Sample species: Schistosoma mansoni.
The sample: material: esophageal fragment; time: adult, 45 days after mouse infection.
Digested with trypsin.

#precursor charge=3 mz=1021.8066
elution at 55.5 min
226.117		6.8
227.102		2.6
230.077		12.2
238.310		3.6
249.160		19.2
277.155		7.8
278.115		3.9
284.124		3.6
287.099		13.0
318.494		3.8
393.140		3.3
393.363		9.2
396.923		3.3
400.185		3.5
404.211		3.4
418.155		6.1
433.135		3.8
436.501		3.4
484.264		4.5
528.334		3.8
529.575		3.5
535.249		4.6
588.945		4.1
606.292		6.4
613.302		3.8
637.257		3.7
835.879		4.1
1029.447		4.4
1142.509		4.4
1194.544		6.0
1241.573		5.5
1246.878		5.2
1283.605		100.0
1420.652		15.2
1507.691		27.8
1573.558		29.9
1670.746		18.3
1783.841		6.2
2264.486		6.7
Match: IYNDGITGPEGYLYSHPEMAEIEATHR (probable, 90%)
Mods: none
Chemical formula: C135H199N35O45S
Theoretical neutral mass: 3062.4080 Da
Cleavages seen: 9 of 26
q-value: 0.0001
Protein's organism: Schistosoma mansoni
Peaks accounted for:
227.10  int PE
230.08  int ND
249.16  a2
277.16  b2
278.12  int YN
284.12  int GPE
287.10  int NDG
393.14  int YND
400.19  int NDGI
484.26  y4
613.30  y5
835.88  y14²⁺
1194.54  y21²⁺
1283.61  y11
1420.65  y12
1507.69  y13
1670.75  y14
1783.84  y15